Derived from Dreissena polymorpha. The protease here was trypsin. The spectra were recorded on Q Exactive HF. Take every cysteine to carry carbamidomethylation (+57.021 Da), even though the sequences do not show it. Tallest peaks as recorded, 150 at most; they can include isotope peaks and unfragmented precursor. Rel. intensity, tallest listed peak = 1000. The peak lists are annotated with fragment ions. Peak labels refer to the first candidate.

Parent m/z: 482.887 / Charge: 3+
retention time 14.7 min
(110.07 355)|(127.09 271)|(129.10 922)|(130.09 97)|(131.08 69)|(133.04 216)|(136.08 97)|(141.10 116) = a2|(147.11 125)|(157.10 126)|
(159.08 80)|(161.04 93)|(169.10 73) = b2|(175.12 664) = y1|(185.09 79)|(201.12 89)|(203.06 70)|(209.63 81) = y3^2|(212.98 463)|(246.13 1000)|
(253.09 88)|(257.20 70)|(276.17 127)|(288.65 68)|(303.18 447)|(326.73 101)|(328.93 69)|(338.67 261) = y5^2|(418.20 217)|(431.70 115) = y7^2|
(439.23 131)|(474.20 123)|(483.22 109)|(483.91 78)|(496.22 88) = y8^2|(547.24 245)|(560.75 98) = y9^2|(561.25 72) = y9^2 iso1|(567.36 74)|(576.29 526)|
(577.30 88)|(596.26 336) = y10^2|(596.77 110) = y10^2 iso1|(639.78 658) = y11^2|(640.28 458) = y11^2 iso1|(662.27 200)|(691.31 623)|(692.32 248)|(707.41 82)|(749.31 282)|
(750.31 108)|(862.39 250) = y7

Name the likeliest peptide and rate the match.
APSAEEADEESRR, almost certain

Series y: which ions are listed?
y1, y3, y5, y7, y8, y9, y10 and y11.

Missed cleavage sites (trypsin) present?
Missed cleavages: 1; C-terminal to R12.